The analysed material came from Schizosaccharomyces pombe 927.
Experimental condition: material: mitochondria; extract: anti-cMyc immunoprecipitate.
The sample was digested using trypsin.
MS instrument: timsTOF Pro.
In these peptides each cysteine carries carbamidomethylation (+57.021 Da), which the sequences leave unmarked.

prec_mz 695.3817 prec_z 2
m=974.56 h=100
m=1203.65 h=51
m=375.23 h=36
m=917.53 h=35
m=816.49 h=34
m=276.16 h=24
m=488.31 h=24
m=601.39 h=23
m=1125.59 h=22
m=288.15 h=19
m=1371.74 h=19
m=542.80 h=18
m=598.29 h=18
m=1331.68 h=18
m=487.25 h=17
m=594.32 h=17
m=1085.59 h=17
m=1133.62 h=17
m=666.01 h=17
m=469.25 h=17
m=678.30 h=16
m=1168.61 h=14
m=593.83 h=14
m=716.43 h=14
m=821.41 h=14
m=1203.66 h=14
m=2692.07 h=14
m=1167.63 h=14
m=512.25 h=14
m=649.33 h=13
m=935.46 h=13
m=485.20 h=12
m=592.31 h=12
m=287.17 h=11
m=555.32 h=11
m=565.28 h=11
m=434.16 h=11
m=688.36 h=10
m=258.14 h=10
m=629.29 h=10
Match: SVTQGTTNLIVEK, almost certain, 99%
Molecular formula: C59H104N16O22
Precursor error: -1.6 ppm
Intensity explained: 51%
Cleavages seen: 9 of 12
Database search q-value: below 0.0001
Protein: Uncharacterized MFS-type transporter PB1E7.08c (SPAPB1E7.08c, Q9C101)
Residues: 334-346
Species: Schizosaccharomyces pombe
Neutral mass: 1388.749 Da
Annotation:
y2-H2O 258.14
y2 276.16
b3 288.15
y3 375.23
y4 488.31
y10-H2O^2 542.80
y11-NH3^2 593.83
y5 601.39
y7 816.49
y8 917.53
y9 974.56
y10-NH3 1085.59
y11 1203.65